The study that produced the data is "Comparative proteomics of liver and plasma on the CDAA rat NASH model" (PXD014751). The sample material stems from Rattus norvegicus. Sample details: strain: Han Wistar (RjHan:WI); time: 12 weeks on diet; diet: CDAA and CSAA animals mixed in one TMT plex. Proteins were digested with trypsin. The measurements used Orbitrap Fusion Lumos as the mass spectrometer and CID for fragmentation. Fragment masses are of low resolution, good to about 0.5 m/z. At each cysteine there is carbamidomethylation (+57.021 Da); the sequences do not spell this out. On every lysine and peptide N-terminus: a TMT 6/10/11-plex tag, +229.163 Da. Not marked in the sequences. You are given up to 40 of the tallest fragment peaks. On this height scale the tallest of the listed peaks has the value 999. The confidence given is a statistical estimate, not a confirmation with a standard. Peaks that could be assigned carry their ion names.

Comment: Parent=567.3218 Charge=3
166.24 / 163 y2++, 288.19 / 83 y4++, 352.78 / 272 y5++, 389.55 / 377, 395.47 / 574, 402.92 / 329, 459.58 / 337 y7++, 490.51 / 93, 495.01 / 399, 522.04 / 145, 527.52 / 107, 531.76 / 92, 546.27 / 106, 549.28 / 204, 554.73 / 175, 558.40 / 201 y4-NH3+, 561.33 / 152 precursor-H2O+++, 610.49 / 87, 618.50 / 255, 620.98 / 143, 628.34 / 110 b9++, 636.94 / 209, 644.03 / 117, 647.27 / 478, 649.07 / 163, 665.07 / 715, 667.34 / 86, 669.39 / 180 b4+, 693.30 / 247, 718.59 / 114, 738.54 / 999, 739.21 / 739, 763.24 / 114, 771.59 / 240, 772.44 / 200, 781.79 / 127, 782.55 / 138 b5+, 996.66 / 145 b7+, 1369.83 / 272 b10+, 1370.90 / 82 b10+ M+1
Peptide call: LNLVLVDEEDRR, confident
Chemical formula: C70[13C]4H127N20[15N]O24
Explained intensity: 22%
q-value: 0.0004
Termini: one end was not made by the enzyme